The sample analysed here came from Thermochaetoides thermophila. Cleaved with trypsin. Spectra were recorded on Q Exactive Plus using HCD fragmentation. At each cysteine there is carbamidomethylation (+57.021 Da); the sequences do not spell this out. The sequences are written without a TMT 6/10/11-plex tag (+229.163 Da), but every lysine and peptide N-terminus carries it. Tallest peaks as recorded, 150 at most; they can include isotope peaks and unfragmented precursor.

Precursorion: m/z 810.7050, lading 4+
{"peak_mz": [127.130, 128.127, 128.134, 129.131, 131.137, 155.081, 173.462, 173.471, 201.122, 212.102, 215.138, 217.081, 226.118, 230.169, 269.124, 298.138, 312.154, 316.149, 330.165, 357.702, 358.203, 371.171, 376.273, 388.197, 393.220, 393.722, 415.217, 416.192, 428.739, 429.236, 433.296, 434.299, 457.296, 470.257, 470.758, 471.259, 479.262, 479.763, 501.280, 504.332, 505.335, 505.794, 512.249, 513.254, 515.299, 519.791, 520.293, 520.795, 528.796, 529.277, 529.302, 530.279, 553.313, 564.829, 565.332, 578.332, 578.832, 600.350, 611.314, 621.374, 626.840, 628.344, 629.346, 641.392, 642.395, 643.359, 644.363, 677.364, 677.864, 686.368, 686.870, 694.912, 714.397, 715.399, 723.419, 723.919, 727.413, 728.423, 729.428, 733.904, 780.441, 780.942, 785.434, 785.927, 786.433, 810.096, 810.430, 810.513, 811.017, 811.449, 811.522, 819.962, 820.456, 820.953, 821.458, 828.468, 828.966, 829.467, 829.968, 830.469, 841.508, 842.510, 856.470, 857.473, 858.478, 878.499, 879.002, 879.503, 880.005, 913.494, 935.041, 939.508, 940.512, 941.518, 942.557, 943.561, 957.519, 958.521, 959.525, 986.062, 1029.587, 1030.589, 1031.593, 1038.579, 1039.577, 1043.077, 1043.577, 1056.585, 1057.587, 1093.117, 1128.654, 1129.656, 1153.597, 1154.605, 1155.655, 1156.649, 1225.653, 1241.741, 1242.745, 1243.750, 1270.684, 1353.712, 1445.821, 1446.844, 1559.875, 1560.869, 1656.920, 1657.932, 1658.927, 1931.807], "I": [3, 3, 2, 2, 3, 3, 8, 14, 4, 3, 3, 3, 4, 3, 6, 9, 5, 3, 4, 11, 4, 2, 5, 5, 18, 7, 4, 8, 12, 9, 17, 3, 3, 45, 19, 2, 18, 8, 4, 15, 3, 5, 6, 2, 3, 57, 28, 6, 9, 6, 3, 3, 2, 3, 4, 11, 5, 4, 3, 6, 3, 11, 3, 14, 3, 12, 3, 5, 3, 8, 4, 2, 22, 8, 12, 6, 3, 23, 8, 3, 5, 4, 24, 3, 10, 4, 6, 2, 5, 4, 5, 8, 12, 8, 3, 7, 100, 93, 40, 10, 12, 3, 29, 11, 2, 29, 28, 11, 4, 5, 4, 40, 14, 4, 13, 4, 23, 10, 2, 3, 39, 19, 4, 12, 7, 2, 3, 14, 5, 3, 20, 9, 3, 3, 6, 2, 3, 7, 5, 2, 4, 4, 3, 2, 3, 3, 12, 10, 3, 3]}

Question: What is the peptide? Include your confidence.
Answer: {"NIADAAATVVDTLVPNGFLVSTLSHAGK": "99%"}

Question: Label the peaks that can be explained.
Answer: 127.130 reporter ion; 128.127 reporter ion; 128.134 reporter ion; 129.131 reporter ion; 131.137 reporter ion; 201.122 internal TV; 212.102 internal PN; 215.138 internal TL; 217.081 internal DT; 230.169 whole tag; 269.124 internal PNG; 298.138 internal VDT-H2O; 312.154 internal DTL-H2O; 316.149 internal VDT; 330.165 internal DTL; 376.273 y1; 415.217 internal TVVD; 416.192 internal PNGF; 429.236 internal VDTL; 433.296 y2; 434.299 y2 M+1; 457.296 b2; 504.332 y3; 505.335 y3 M+1; 515.299 y8²⁺; 529.277 internal PNGFL; 530.279 internal PNGFL M+1; 564.829 y9²⁺; 565.332 y9²⁺ M+1; 621.374 y10²⁺; 628.344 internal PNGFLV; 629.346 internal PNGFLV M+1; 641.392 y4; 642.395 y4 M+1; 643.359 b4; 644.363 b4 M+1; 694.912 y11²⁺; 714.397 b5; 715.399 b5 M+1; 723.419 y12²⁺; 723.919 y12²⁺ M+1; 728.423 y5; 729.428 y5 M+1; 780.441 y13²⁺; 780.942 y13²⁺ M+1; 785.434 b6; 786.433 b6 M+1; 819.962 y14-H2O²⁺; 820.456 y14-NH3²⁺; 820.953 y14-NH3²⁺ M+1; 821.458 y14-NH3²⁺ M+2; 828.966 y14²⁺; 829.467 y14²⁺ M+1; 829.968 y14²⁺ M+2; 830.469 y14²⁺ M+3; 841.508 y6; 842.510 y6 M+1; 856.470 b7; 857.473 b7 M+1; 858.478 b7 M+2; 878.499 y15²⁺; 879.002 y15²⁺ M+1; 879.503 y15²⁺ M+2; 880.005 y15²⁺ M+3; 935.041 y16²⁺; 939.508 b8-H2O; 940.512 b8-H2O M+1; 941.518 b8-H2O M+2; 942.557 y7; 943.561 y7 M+1; 957.519 b8; 958.521 b8 M+1; 959.525 b8 M+2; 1029.587 y8; 1030.589 y8 M+1; 1031.593 y8 M+2; 1038.579 b9-H2O; 1039.577 b9-H2O M+1; 1043.077 y18²⁺; 1043.577 y18²⁺ M+1; 1056.585 b9; 1057.587 b9 M+1; 1128.654 y9; 1129.656 y9 M+1; 1155.655 b10; 1156.649 b10 M+1; 1241.741 y10; 1242.745 y10 M+1; 1243.750 y10 M+2; 1270.684 b11; 1353.712 b12-H2O; 1445.821 y12; 1559.875 y13; 1560.869 y13 M+1; 1656.920 y14; 1657.932 y14 M+1; 1658.927 y14 M+2

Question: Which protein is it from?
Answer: NmrA-like domain-containing protein (CTHT_0072310, G0SFV9, Chaetomium thermophilum), residues 121 to 148.

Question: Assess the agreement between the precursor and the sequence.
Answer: Using the theoretical m/z of 810.7065, one obtains an error of -1.8 ppm.

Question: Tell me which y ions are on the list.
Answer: y1, y2, y3, y4, y5, y6, y7, y8, y9, y10, y11, y12, y13, y14, y15, y16 and y18.

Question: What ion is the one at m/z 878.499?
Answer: m/z 878.499 represents y15²⁺, namely the last 15 residues (VPNGFLVSTLSHAGK), charge 2+.